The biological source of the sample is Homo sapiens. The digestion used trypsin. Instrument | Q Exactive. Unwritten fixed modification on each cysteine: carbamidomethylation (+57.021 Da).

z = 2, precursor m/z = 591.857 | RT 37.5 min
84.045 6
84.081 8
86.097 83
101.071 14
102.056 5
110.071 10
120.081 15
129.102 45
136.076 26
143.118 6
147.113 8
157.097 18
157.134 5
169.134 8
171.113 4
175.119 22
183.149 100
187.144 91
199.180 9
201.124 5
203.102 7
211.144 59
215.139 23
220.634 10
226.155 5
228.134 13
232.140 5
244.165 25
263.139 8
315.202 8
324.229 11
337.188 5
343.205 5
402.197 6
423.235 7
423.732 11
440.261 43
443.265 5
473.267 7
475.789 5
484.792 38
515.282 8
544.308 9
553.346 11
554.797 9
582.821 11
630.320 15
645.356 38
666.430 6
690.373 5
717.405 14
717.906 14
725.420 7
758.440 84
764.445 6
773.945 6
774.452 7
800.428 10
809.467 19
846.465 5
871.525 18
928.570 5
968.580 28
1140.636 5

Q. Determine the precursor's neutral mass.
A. (m/z − 1.00728) × 2 = 1181.699 Da.

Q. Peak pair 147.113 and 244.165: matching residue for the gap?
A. The spacing of 97.052 matches proline (P), whose residue mass is 97.053.

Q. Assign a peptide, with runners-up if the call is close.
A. TLPILTTQAPK (confidence 99%)

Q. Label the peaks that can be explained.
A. 84.045 (imm Q-NH3); 84.081 (imm K-NH3); 86.097 (imm L/I); 101.071 (imm Q); 129.102 (y1-H2O); 147.113 (y1); 183.149 (internal LP-CO); 187.144 (a2); 203.102 (internal TT); 211.144 (internal LP); 215.139 (b2); 226.155 (y2-H2O); 244.165 (y2); 315.202 (y3); 324.229 (internal LPI); 402.197 (internal TTQA); 443.265 (y4); 475.789 (y9-H2O^2); 484.792 (y9^2); 544.308 (y5); 645.356 (y6); 758.440 (y7); 871.525 (y8); 968.580 (y9)
Likely co-fragmented peptide: GVALHRPDVYLLPPAR/3 at m/z 592.01, with 157.097 (b2); 175.119 (y1); 228.134 (b3); 440.261 (y4); 553.346 (y5); 666.430 (y6); 1140.636 (y10)